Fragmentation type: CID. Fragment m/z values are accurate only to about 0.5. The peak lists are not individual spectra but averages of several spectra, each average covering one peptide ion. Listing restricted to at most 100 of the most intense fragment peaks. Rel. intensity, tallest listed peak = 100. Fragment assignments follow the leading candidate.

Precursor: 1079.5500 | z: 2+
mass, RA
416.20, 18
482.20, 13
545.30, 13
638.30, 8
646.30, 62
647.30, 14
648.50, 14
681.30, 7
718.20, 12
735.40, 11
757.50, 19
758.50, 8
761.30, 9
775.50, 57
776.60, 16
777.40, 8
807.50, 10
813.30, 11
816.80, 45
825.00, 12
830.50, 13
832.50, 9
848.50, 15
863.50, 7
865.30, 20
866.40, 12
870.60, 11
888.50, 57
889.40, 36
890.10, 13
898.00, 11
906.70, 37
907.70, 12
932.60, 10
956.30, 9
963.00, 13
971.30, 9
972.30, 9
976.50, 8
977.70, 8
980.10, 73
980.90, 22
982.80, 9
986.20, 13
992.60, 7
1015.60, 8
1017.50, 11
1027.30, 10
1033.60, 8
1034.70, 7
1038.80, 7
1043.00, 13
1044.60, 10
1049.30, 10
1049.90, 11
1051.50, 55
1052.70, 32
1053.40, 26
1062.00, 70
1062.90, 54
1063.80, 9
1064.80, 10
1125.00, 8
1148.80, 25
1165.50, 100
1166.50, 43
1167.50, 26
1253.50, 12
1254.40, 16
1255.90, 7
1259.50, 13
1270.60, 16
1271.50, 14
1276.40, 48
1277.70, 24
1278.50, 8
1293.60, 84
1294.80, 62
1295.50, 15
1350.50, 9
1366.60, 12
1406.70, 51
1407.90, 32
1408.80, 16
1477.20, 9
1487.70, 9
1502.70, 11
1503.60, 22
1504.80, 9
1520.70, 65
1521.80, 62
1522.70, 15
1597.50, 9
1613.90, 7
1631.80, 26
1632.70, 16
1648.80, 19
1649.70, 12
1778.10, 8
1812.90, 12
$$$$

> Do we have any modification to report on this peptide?
The answer is no.

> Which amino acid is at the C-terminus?
Arginine, R.

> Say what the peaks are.
416.20 y3 +LKR
545.30 y4 +E
646.30 y5 +T
775.50 y6 +E
888.50 y7 +L
1051.50 y8 +Y
1165.50 y9 +N
1293.60 y10 +Q
1406.70 y11 +L
1520.70 y12 +N
1648.80 y13 +Q
825.00 y13^2+
906.70 y14^2+ +Y
980.10 y15^2+ +F
638.30 b5
865.30 b7 +NL
1270.60 b10 +QNY
992.60 b16^2+
1033.60 y8-H2O
1502.70 y12-H2O
1631.80 y13-NH3
1253.50 b10-NH3
1366.60 b11-NH3
482.20 a4
776.60 y6 isotope
866.40 b7 isotope
889.40 y7 isotope
1052.70 y8 isotope
1166.50 y9 isotope
1271.50 b10 isotope
1521.80 y12 isotope
1632.70 y13-NH3 isotope
1649.70 y13 isotope

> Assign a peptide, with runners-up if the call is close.
AQFYQNLQNYLETELKR [0.99]

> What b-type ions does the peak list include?
b5, b7, b10 and b16.

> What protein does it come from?
Exodeoxyribonuclease III (xthA, P09030), residues 126 to 142.

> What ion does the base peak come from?
Identity of m/z 1165.50: y9 - the last 9 residues (NYLETELKR), charge 1+.

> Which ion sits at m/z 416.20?
Peak m/z 416.20 -> y3: the last 3 residues (LKR), charge 1+.